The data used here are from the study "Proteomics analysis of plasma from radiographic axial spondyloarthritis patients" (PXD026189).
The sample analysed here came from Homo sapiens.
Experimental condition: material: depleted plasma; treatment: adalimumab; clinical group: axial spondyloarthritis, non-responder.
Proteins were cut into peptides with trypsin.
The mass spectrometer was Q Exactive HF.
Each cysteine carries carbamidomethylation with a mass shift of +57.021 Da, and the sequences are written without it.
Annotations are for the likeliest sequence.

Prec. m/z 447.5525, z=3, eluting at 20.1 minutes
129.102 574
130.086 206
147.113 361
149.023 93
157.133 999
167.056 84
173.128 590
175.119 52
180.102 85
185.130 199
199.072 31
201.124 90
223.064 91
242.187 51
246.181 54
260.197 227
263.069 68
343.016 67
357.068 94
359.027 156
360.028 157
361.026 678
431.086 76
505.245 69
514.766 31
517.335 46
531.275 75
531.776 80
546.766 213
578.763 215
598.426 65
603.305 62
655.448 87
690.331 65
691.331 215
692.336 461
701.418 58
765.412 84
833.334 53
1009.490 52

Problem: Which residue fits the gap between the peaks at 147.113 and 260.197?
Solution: The residue matching the gap of 113.084 is leucine or isoleucine (L/I), residue mass 113.084.

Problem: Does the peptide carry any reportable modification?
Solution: Yes. Reportable: oxidation on M3 and oxidation on M7.

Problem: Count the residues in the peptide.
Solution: 11 residues.

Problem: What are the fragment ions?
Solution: y1 +K = 147.113; y2 +L = 260.197; y4 +KE = 517.335; y6 +TM[+15.9949] = 765.412; y8 +DE = 1009.490; y8++ = 505.245; y9++ +M[+15.9949] = 578.763; b2 +AL = 185.130; y1-H2O = 129.102; y1-NH3 = 130.086; y2-H2O = 242.187; y6-CH4SO = 701.418; y9-CH4SO++ = 546.766; a2 = 157.133

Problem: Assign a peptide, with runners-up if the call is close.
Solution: ALM[+15.9949]DETM[+15.9949]KELK
Estimated confidence: 0.99
Lower-ranked matches: none close

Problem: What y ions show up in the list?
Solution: y1, y2, y4, y6, y8 and y9.

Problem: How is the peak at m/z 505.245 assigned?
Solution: That peak, m/z 505.245, is y8++: the last 8 residues (DETMKELK), charge 2+.